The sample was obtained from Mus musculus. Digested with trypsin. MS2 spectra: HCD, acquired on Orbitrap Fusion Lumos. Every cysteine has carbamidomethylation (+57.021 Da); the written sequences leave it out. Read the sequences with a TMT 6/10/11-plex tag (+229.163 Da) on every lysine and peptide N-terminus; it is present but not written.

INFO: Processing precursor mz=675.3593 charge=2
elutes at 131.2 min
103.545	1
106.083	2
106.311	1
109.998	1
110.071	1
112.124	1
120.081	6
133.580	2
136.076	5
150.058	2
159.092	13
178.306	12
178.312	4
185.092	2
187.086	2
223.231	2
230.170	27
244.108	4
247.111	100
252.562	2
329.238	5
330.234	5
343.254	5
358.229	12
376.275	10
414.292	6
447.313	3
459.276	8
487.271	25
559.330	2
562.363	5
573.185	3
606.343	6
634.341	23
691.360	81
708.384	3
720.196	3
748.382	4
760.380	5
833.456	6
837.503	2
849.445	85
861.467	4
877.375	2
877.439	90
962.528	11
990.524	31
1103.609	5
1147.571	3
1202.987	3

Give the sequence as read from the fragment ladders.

Given a precursor m/z of 675.3593 and a charge of 2+, the neutral mass equals 1348.704 Da.

For the b series, read from the N-terminus and start from a proton (1.007):
b1 358.229: +357.222 = Q with the terminal +229.16
b2 487.271: +129.042 = E
b3 634.341: +147.070 = F
b4 691.360: +57.019 = G
b5 877.439: +186.079 = W
b6 990.524: +113.085 = L/I
b7 1103.609: +113.085 = L/I
MH+ - H2O - last b ion: 228.09 = a gap that may be D + L/I, or E + V, or M + P, or N + N (this step gives no order)

Partial sequence: QEFGWLL(228.09 Da). L = Leu or Ile.

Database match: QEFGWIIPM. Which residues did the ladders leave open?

228.09 Da is PM, whose residues add up to 228.093.
Whole peptide: calculated 1348.705 Da, measured 1348.704.

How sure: very strong
Labelled peaks:
120.08	imm F
150.06	y1
159.09	imm W
230.17	whole tag
244.11	internal GW
247.11	y2
330.23	a1
358.23	b1
459.28	a2
487.27	b2
606.34	a3
634.34	b3
691.36	b4
849.45	a5
877.44	b5
962.53	a6
990.52	b6
1103.61	b7